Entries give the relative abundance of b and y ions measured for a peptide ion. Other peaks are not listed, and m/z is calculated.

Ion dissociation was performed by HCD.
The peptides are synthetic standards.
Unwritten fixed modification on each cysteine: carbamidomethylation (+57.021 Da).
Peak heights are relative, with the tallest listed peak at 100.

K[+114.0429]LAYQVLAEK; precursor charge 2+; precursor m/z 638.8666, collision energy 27
147.113 16 [y1]
276.155 15 [y2]
347.193 26 [y3]
356.229 20 [b2]
427.266 25 [b3]
460.277 19 [y4]
465.774 3 [b7++]
559.345 11 [y5]
590.330 9 [b4]
687.404 10 [y6]
718.388 6 [b5]
817.457 14 [b6]
850.467 34 [y7]
921.504 100 [y8]
930.541 14 [b7]
1001.578 11 [b8]
1034.588 21 [y9]
1130.620 9 [b9]

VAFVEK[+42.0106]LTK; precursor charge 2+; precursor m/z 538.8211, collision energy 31
147.113 6 [y1]
171.113 51 [b2]
248.160 10 [y2]
318.181 20 [b3]
361.245 9 [y3]
380.234 4 [y6++]
417.250 2 [b4]
453.768 17 [y7++]
489.287 1 [y8++]
531.350 19 [y4]
546.292 9 [b5]
660.393 81 [y5]
759.461 65 [y6]
906.529 100 [y7]
977.567 43 [y8]

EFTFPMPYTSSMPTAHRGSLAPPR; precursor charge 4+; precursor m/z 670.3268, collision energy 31
175.119 5 [y1]
277.118 10 [b2]
369.224 3 [y3]
378.166 7 [b3]
420.570 11 [y12+++]
427.254 1 [y8++]
495.783 3 [y9++]
522.272 2 [y15+++]
525.234 2 [b4]
531.302 4 [y10++]
555.955 1 [y16+++]
581.826 8 [y11++]
610.309 3 [y17+++]
630.352 100 [y12++]
642.660 46 [y18+++]
686.340 6 [y19+++]
695.872 16 [y13++]
697.399 3 [y7]
718.691 7 [y20+++]
739.388 23 [y14++]
753.328 3 [b6]
767.714 6 [y21+++]
782.904 40 [y15++]
801.396 2 [y22+++]
833.428 56 [y16++]
850.380 2 [b7]
914.960 22 [y17++]
963.486 82 [y18++]
1029.006 5 [y19++]
1077.533 7 [y20++]